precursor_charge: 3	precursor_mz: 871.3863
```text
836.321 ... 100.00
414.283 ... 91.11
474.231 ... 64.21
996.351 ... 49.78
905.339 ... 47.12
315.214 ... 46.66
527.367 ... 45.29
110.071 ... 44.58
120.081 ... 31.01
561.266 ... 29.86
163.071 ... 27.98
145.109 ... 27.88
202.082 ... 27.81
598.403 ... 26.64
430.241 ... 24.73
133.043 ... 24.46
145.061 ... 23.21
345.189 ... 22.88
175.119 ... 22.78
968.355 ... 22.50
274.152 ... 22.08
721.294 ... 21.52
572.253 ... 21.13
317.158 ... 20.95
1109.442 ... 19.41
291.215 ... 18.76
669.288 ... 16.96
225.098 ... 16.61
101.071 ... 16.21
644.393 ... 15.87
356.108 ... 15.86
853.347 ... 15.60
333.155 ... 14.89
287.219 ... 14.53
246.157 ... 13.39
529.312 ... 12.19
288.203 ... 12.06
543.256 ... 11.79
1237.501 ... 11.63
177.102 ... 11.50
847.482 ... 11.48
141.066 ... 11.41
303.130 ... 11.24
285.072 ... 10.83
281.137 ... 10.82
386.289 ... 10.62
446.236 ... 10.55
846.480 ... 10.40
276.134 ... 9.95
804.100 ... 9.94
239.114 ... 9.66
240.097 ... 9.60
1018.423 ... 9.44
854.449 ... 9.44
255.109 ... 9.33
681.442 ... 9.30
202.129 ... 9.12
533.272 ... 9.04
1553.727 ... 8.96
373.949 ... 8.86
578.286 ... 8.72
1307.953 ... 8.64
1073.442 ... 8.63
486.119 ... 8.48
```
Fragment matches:
101.071: Imm-Q
110.071: Imm-H
120.081: Imm-F
133.043: Imm-C(cam)
145.061: y2-18
145.109: tag ion
163.071: y2
202.082: y3-18
246.157: a1
274.152: b1
303.130: y4-18
333.155: internal QGF
345.189: b2
446.236: a3
474.231: b3
533.272: a4
543.256: b4-18
561.266: b4
721.294: b5
836.321: b6
968.355: a7
996.351: b7
1109.442: b8
1237.501: b9
Best candidate: [iTRAQ4plex]-EAESC[Carbamidomethyl]DC[Carbamidomethyl]LQGFQLTHSLGGGTGSG
Est. probability: 0.90
Other contenders: -
Mods: an iTRAQ 4-plex tag on the N-terminus, carbamidomethylation on C5 and carbamidomethylation on C7
Calculated mass: 2611.1401 Da
Error: -1.1 ppm
Explained intensity: 48%
Bonds covered: 10 of 23
Precursor neutral mass: 2611.137 Da
Residues whose order the peaks leave open: G10-G22, S23-G24

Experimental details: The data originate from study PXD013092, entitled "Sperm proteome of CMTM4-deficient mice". The analysed material came from Mus musculus. The proteins had been digested by trypsin. What were the spectra measured on? Q Exactive.